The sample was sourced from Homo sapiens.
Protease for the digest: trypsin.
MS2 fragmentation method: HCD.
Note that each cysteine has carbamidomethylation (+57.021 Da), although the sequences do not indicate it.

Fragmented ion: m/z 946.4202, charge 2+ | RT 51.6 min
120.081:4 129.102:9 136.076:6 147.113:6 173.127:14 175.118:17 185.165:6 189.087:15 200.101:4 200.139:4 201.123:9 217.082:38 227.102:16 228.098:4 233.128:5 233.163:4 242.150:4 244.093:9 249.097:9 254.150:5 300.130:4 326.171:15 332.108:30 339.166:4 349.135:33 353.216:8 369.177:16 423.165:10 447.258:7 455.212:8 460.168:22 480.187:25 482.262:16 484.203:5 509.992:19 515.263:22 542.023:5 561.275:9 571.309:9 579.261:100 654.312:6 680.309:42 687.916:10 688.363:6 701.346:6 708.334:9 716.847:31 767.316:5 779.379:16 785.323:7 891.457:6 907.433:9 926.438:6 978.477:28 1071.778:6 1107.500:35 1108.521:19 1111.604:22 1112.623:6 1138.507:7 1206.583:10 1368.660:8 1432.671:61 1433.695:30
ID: SEDQPEVEAQVTPGM[Oxidation]MK
How sure: low
Alternatives: SEDQPEVEAQVTPGMM[Oxidation]K, low
These differ only in where the modification sits.
Neutral mass: 1890.826 Da
Peak identities, taking the likeliest candidate: y1 147.113 | y5 579.261 | y6 680.309 | y7 779.379 | y8 907.433 | y9 978.477 | y10 1107.500 | y11 1206.583 | y13 1432.671 | y13++ 716.847 | b2 217.082 | b3 332.108 | b4 460.168 | b7 785.323 | y1-H2O 129.102 | y5-CH4SO 515.263 | y13-NH3++ 708.334 | b7-H2O 767.316 | a2 189.087 | internal VT-CO 173.127 | internal AQ 200.101 | internal VT 201.123 | internal PE 227.102 | internal DQ 244.093 | internal PEV 326.171 | internal PEVE 455.212 | internal PEVEAQ 654.312